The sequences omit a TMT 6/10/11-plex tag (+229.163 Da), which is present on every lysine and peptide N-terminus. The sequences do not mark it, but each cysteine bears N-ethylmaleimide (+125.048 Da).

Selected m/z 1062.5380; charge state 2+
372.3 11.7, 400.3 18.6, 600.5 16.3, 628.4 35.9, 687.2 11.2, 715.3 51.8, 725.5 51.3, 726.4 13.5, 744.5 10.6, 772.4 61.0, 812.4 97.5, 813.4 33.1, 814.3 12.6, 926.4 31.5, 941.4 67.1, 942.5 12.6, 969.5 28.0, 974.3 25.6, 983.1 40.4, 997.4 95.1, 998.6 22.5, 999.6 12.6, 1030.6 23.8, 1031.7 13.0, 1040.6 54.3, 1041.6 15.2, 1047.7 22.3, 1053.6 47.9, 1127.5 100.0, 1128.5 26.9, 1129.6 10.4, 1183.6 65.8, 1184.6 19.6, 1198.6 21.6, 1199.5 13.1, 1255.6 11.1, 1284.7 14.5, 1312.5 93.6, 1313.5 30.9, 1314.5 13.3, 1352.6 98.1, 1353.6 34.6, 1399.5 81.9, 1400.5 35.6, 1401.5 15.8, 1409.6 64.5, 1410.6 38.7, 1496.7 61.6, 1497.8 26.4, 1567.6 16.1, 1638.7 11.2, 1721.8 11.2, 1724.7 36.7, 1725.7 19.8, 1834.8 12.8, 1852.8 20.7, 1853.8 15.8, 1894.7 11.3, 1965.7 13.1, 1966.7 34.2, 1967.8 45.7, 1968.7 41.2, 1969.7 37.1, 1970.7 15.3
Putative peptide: GLCSGPGAGEESPAATLPR, very strong
Formula: C87[13C]4H147N24[15N]O31S | Precursor mass error: +4.4 ppm | Share of listed intensity explained: 77% | Protein's organism: Mus musculus
What each peak is: 725.5: y7+, 812.4: y8+, 941.4: y9+, 1127.5: y11+, 1198.6: y12+, 1255.6: y13+, 1352.6: y14+, 1409.6: y15+, 1496.7: y16+, 1724.7: y17+, 400.3: b2+, 715.3: b4+, 772.4: b5+, 926.4: b7+, 997.4: b8+, 1183.6: b10+, 1312.5: b11+, 1399.5: b12+, 1567.6: b14+, 1638.7: b15+, 1852.8: b17+, 1721.8: b16-H2O+, 1834.8: b17-H2O+, 372.3: a2+, 687.2: a4+, 744.5: a5+, 969.5: a8+, 628.4: y6+ or b3+, 1053.6: p-H2O++, 726.4: y7+ isotope, 813.4: y8+ isotope, 942.5: y9+ isotope, 998.6: b8+ isotope, 1128.5: y11+ isotope, 1184.6: b10+ isotope, 1199.5: y12+ isotope, 1313.5: b11+ isotope, 1353.6: y14+ isotope, 1400.5: b12+ isotope, 1410.6: y15+ isotope, 1497.8: y16+ isotope, 1725.7: y17+ isotope, 1853.8: b17+ isotope

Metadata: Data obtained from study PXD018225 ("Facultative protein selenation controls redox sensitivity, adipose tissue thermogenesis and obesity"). The sample analysed here came from Mus musculus. The sample was digested using trypsin. How were the spectra acquired? On LTQ Orbitrap Velos, using CID. MS2 resolution: low (0.5 m/z tolerance).